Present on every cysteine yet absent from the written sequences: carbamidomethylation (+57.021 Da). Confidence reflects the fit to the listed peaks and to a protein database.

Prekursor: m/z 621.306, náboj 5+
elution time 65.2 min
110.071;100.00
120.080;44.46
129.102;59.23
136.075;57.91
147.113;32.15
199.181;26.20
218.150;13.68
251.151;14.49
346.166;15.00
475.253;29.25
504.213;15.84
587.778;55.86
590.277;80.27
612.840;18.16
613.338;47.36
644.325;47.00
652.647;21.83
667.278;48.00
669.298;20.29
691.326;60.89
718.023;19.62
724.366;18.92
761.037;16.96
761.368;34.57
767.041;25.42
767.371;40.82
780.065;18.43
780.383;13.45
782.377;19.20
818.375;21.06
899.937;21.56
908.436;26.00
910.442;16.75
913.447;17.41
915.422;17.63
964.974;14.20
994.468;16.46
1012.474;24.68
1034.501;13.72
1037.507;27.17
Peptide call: KMDEYVASLHLPTFDAHLTELTDEQAK (very high)
Theoretical neutral mass: 3101.5016 Da
Explained intensity: 72%
Bond coverage: 13 of 26
Observed mass: 3101.494 Da
Labelled peaks:
  110.071 imm H
  120.080 imm F
  129.102 y1-H2O
  136.075 imm Y
  147.113 y1
  218.150 y2
  251.151 int LH
  346.166 y6^2
  475.253 y4
  504.213 b4
  587.778 b10^2
  590.277 y5
  644.325 b11^2
  652.647 b17^3
  667.278 b5
  669.298 int PTFDAH
  691.326 y6
  767.041 b20^3
  767.371 b20^3 13C
  899.937 y16-NH3^2
  908.436 y16^2
  964.974 y17^2
  1034.501 y9
  1037.507 b9

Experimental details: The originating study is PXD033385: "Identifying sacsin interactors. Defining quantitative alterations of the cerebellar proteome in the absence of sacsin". The study covers Homo sapiens and Mus musculus. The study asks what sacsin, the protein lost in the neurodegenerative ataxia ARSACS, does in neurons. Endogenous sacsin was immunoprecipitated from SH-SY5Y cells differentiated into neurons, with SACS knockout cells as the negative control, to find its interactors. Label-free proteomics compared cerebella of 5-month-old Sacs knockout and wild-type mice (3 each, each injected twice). Experimental condition: strain: C57BL/6; material: cerebellum; genotype: Sacs knockout; extract: whole tissue lysate (8 M urea); method: Orbitrap Exploris 480. Protease: trypsin. Fragmentation by HCD.